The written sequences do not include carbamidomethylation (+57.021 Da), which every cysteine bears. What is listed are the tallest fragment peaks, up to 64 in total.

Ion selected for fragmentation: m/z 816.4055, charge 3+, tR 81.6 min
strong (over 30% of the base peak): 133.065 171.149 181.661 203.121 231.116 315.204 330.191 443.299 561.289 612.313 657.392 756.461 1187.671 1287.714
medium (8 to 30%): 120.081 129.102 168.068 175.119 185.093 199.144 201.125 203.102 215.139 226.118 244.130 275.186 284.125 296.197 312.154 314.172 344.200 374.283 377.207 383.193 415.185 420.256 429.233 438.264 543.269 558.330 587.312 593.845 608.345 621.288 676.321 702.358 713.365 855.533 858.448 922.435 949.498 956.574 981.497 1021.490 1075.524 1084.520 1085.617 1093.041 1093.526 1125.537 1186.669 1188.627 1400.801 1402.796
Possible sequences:
- VVDTATTAGM[Oxidation]RPVDIDLDPSTEK (highly likely)
Share of listed intensity explained: 19%; Cleavages seen: 7 of 22; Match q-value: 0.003; Protein: Probable acyl-CoA dehydrogenase FadE6 (fadE6, P95228); Neutral mass: 2446.195 Da; Residues whose order the peaks leave open: T4-A5, T7-L17, P19-S20, T21-K23
Peaks accounted for:
m/z 377.207: y3
m/z 561.289: y5
m/z 676.321: y6
m/z 981.497: y18++
m/z 199.144: b2
m/z 314.172: b3
m/z 587.312: b6
m/z 129.102: y1-H2O
m/z 543.269: y5-H2O
m/z 922.435: y17-NH3++
m/z 171.149: a2
Likely co-fragmented peptide: MVLTTETVVVDKPAK/2 at m/z 815.96, with b2 231.116, y3 315.204, y4 443.299, y5 558.330, y8 855.533, b11 1188.627

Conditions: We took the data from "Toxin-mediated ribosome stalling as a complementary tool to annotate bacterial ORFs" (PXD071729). Sample origin: Mycobacterium tuberculosis H37Rv. Digestion was done with trypsin. Instrument: Orbitrap Eclipse.